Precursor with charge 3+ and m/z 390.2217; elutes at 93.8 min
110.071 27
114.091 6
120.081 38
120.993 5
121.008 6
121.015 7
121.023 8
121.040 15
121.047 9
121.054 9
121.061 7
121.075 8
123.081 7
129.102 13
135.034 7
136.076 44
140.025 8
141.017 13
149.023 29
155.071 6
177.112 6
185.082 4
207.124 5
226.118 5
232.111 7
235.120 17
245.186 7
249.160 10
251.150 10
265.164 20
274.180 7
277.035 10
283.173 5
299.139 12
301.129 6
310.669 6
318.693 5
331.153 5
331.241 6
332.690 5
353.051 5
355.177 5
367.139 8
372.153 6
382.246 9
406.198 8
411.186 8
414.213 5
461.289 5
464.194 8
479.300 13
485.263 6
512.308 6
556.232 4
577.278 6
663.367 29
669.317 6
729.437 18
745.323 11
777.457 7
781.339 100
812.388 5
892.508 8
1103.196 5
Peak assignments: y2 (245.186); y3 (382.246); y4 (479.300); y6 (729.437); y7 (892.508); b4 (577.278); y1-H2O (114.091); y4-H2O (461.289); a2 (249.160); imm. H (110.071); imm. Y (136.076)
Peptide: IYYHLPHLL, 0.99
Monoisotopic mass: 1167.6441 Da | Explained intensity: 21% | Bond coverage: 6 of 8 | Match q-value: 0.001 | From protein: Alpha-1,3-mannosyl-glycoprotein 4-beta-N-acetylglucosaminyltransferase A (MGAT4A, Q9UM21) | Species: Homo sapiens | Residues whose order the peaks leave open: I1-Y2

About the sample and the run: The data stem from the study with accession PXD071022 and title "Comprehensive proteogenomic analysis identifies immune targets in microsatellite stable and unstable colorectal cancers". Sampled organism(s): Homo sapiens. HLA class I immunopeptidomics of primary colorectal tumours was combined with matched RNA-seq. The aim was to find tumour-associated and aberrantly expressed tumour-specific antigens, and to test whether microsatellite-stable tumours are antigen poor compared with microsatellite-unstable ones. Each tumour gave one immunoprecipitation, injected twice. Recorded for this sample: material: primary tumor tissue (colon); clinical group: colorectal adenocarcinoma; extract: HLA class I peptides (W6/32 immunoprecipitation). Undigested sample; no protease applied. The peptides were measured on Orbitrap Ascend.